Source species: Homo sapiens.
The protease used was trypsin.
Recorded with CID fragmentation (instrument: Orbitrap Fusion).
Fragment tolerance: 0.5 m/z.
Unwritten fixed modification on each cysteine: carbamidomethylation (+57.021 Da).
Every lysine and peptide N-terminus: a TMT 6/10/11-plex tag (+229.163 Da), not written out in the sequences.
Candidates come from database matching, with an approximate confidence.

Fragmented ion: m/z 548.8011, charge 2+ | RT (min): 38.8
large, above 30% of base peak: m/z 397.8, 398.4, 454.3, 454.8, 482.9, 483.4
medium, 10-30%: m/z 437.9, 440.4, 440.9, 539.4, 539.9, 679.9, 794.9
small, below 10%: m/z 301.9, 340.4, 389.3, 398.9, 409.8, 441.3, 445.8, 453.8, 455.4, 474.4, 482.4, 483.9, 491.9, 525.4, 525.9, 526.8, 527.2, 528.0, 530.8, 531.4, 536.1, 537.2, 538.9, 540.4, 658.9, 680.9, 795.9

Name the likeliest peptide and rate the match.
AHNQDLGL (probable, 95%)

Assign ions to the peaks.
b6++: 454.3
b7++: 482.9
b5++: 397.8
y7++: 398.4
parent-H2O++: 539.4
b5: 794.9
b4: 679.9
b2: 437.9
a2: 409.8
y6: 658.9
b4 isotope: 680.9
y3: 301.9

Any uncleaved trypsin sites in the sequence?
No missed sites.

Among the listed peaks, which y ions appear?
y3, y6 and y7.

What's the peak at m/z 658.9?
The ion at m/z 658.9 is y6, corresponding to the last 6 residues (NQDLGL), charge 1+.